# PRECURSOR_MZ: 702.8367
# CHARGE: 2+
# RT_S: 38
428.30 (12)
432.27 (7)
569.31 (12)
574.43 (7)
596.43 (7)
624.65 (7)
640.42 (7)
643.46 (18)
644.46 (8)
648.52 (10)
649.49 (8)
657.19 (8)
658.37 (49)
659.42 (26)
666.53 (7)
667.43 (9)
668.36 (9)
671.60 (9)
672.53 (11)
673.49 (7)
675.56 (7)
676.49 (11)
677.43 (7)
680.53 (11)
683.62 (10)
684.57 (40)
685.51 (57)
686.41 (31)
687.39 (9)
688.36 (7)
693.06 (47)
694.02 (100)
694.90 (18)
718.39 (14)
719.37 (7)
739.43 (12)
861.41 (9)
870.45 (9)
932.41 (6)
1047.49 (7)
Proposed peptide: EQNYMGLHTVGR
Match confidence: high
PTMs: none
Molecular formula: C59H93N19O19S
Calculated monoisotopic mass: 1403.6616 Da
Intensity explained: 22%
Bond coverage: 5 of 11
Matched peaks: 432.27 = y4+ | 569.31 = y5+ | 574.43 = y10++ | 694.02 = parent-H2O++ | 739.43 = y7+ | 870.45 = y8+

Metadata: For digestion, trypsin was used. The mass spectrometer used for acquisition was LTQ Orbitrap Velos. Expect fragment mass errors of up to 0.5 m/z.